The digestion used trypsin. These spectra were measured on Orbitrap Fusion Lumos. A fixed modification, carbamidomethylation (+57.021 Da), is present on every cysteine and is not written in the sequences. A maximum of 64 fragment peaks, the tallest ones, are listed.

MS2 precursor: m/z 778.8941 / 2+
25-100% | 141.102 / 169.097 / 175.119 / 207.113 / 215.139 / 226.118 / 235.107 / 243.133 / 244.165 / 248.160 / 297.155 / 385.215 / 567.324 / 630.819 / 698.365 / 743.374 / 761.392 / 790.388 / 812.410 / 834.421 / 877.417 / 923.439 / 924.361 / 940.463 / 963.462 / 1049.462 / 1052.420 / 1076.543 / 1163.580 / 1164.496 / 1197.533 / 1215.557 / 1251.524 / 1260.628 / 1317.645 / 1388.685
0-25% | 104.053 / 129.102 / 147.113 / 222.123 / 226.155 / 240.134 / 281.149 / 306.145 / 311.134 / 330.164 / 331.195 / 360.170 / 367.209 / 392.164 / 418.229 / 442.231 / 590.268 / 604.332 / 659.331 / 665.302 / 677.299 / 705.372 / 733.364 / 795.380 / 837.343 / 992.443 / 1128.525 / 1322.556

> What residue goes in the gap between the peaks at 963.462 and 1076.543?
That is a gap of 113.081, so it matches leucine or isoleucine (L/I) (residue mass 113.084).

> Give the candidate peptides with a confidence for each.
APAGPSLEETSVSSPK [almost certain, 99%]

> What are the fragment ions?
743.37 is y15++, 963.46 is y9, 169.10 is b2, 1260.63 is y12, 244.17 is y2, 1317.65 is y13, 1388.69 is y14, 141.10 is a2, 630.82 is y12++, 834.42 is y8, 297.16 is b4, 1163.58 is y11, 226.12 is int(PAG), 1076.54 is y10, 705.37 is y7, 418.23 is y4, 240.13 is b3, 331.20 is y3, 147.11 is y1, 604.33 is y6, 659.33 is y13++, 330.16 is int(SLE), 222.12 is b3-H2O, 129.10 is y1-H2O, 226.16 is y2-H2O